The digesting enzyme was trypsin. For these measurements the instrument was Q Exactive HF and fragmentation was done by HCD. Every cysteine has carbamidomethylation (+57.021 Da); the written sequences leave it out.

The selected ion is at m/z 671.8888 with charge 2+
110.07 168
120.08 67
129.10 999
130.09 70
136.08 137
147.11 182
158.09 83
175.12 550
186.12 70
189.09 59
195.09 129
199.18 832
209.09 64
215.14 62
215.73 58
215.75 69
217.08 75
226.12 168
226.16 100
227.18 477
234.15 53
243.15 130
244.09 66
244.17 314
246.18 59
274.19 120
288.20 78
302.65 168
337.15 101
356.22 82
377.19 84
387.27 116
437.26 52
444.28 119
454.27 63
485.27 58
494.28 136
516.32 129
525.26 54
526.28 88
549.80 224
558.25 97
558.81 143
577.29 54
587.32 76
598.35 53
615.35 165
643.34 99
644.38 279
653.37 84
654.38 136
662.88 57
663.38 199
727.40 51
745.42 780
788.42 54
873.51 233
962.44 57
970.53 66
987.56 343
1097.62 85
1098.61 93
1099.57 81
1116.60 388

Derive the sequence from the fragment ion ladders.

The 2+ precursor at m/z 671.8888 corresponds to a neutral mass of 1341.763 Da.

y series, read from the C-terminus, beginning at water plus a proton (19.018):
y1 175.12: +156.10 = R
y2 274.19: +99.07 = V
y3 387.27: +113.08 = L/I
y4 516.32: +129.05 = E
y5 644.38: +128.06 = Q
y6 745.42: +101.04 = T
y7 873.51: +128.09 = K
y8 987.56: +114.05 = N
y9 1116.60: +129.04 = E
Last y -> MH+ (whole peptide): 226.17 = a mass that would fit L/I + L/I

From the N-terminus, the b series, with one proton (1.007) as its origin:
b2 227.18: +226.17 = a mass that would fit L/I + L/I
b3 356.22: +129.04 = E

Sequence with mass gaps: [226.17]ENKTQELVR. Each L may be isoleucine.

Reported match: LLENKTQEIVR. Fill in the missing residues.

- LL: calculated 226.168, observed 226.17
Whole peptide: calculated 1341.762 Da, measured 1341.763.

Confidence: 99%
Interpreted peaks:
y1-NH3	158.09
y1	175.12
a2	199.18
b2	227.18
internal-NK	243.15
internal-EN	244.09
y2	274.19
b3	356.22
y3	387.27
y7²⁺	437.26
y8-H2O²⁺	485.27
y8²⁺	494.28
y4	516.32
y9-H2O²⁺	549.80
y9²⁺	558.81
y10²⁺	615.35
y5	644.38
precursor-H2O²⁺	662.88
precursor-NH3²⁺	663.38
y6	745.42
y7	873.51
y8-NH3	970.53
y8	987.56
y9-NH3	1099.57
y9	1116.60